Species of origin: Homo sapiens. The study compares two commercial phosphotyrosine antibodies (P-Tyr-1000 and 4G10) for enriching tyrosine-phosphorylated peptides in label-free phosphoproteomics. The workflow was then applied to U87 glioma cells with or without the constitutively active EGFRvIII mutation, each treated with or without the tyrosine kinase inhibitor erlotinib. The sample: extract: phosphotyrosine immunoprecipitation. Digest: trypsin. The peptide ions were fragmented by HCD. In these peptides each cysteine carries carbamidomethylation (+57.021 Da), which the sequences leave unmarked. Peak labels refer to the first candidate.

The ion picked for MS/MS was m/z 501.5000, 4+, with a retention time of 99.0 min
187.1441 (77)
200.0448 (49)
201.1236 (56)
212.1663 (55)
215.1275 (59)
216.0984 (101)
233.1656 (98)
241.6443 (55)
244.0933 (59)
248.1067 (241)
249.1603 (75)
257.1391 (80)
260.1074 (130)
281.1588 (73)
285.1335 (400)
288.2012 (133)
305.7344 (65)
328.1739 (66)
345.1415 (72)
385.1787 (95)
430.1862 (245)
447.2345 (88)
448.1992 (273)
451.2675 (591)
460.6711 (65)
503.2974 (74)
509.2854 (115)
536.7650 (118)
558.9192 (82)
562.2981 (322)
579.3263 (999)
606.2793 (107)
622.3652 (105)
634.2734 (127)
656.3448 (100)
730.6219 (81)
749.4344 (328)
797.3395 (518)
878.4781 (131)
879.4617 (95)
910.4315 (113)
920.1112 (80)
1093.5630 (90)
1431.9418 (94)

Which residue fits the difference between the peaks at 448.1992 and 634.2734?
The gap equals 186.0742 and corresponds to tryptophan (W), which has a residue mass of 186.0793.

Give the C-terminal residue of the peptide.
That is arginine (R).

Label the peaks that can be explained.
288.20 -> y2+, 451.27 -> y3+, 579.33 -> y4+, 749.43 -> y6+, 878.48 -> y7+, 1093.56 -> y9+, 285.13 -> b2+, 448.20 -> b3+, 634.27 -> b4+, 797.34 -> b5+, 910.43 -> b6+, 562.30 -> y4-NH3+, 430.19 -> b3-H2O+, 257.14 -> a2+, 606.28 -> a4+, 216.10 -> TN internal, 244.09 -> NE internal, 345.14 -> TNE internal

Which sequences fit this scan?
HFYWYLTNEGIQYLR (99%)

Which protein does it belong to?
Small ribosomal subunit protein eS10 (RPS10, P46783), residues 66 to 80.

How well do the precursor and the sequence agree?
m/z calculated: 501.5007. Resulting error: -1.4 ppm.